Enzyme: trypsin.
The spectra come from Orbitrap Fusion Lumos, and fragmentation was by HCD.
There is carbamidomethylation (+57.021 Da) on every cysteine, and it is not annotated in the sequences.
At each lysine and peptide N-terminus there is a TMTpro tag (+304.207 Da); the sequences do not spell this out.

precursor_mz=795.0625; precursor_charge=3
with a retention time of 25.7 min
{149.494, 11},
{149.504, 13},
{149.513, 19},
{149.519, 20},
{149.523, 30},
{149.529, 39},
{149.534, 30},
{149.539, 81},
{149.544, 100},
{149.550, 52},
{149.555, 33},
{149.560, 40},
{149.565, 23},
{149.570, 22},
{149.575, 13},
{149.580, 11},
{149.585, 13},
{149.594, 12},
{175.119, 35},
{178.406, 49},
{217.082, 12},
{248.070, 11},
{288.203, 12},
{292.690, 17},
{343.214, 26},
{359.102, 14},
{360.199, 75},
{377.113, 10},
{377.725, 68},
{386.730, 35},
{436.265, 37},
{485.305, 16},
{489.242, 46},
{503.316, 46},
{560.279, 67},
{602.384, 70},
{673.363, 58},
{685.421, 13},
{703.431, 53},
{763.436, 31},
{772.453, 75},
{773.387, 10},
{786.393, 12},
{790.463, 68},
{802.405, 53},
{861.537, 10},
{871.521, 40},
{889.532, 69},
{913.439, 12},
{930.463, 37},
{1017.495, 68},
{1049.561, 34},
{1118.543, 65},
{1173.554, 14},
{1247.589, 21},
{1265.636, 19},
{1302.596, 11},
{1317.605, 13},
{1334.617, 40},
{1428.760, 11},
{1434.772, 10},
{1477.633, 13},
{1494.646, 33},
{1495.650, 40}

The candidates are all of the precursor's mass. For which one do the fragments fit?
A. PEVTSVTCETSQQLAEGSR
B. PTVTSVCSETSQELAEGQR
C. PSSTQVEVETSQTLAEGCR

Choice B, PTVTSVCSETSQELAEGQR. Matching b and y ions: 1 for A, 19 for B and 1 for C.

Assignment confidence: firm
Peaks accounted for:
175.119	y1
217.082	internal-SE
248.070	internal-CS
359.102	internal-CSE-H2O
360.199	y3
377.113	internal-CSE
485.305	b2-H2O
489.242	y4
503.316	b2
560.279	y5
602.384	b3
673.363	y6
685.421	b4-H2O
703.431	b4
772.453	b5-H2O
790.463	b5
802.405	y7
861.537	a6
871.521	b6-H2O
889.532	b6
913.439	y8-NH3
930.463	y8
1017.495	y9
1049.561	b7
1118.543	y10
1247.589	y11
1265.636	b9
1334.617	y12
1477.633	y13-NH3
1494.646	y13
1495.650	y13 iso1